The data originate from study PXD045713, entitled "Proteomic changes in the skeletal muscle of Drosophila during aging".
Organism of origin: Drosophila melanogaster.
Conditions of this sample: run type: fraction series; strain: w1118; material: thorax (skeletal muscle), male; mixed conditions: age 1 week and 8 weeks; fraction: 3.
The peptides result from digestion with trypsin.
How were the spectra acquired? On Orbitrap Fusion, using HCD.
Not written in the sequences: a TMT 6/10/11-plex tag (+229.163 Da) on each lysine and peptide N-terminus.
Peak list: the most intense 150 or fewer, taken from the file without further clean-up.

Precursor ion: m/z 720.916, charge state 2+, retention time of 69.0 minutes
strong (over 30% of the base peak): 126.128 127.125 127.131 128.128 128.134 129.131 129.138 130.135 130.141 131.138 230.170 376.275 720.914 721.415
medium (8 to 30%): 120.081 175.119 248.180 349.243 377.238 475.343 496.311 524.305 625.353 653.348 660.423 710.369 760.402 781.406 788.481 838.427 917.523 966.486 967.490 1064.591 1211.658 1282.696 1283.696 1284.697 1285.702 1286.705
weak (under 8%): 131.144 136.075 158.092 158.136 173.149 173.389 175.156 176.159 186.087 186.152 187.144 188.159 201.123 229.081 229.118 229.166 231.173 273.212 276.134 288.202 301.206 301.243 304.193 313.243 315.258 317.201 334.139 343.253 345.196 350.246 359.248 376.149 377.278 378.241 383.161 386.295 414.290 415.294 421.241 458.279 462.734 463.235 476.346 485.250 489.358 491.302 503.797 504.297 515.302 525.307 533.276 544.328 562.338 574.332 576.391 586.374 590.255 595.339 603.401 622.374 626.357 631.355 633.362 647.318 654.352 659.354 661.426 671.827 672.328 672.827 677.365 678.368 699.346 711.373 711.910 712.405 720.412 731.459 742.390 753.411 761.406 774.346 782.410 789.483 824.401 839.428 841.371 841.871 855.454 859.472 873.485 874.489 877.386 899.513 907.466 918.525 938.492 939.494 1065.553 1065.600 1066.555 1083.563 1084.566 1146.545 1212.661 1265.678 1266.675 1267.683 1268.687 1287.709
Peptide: FFEGAGQVK
Match confidence: almost certain
Runners-up: none in contention
Mods: only the fixed ones | Formula: C62[13C]8H107N13[15N]2O17 | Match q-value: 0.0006 | Order not fixed by the main ion series: none
Ions assigned: 720.91: precursor++, 230.17: intact tag, 129.14: reporter, 130.14: reporter, 721.42: precursor++ iso1, 127.13: reporter, 376.28: y1, 129.13: reporter, 130.14: reporter, 128.13: reporter, 131.14: reporter, 128.13: reporter, 127.13: reporter, 126.13: reporter, 377.24: b1, 788.48: y6, 966.49: b7, 653.35: b3, 1064.59: y8, 120.08: imm. F, 475.34: y2, 660.42: y4, 349.24: a1, 710.37: b4, 524.31: b2, 917.52: y7, 781.41: b5, 838.43: b6, 967.49: b7 iso1, 496.31: a2, 625.35: a3, 753.41: a5, 938.49: a7, 1065.55: b8, 731.46: y5, 231.17: intact tag iso1, 603.40: y3, 789.48: y6 iso1, 377.28: y1 iso1, 654.35: b3 iso1, 378.24: b1 iso1, 1065.60: y8 iso1, 711.37: b4 iso1, 918.53: y7 iso1, 782.41: b5 iso1, 711.91: precursor-H2O++, 839.43: b6 iso1, 586.37: y3-NH3, 939.49: a7 iso1, 1066.56: b8 iso1, 661.43: y4 iso1, 899.51: y7-H2O, 525.31: b2 iso1, 350.25: a1 iso1, 158.09: int. GQ-CO, 476.35: y2 iso1, 186.09: int. GQ, 131.14: reporter, 334.14: int. FEG, 359.25: y1-NH3, 626.36: a3 iso1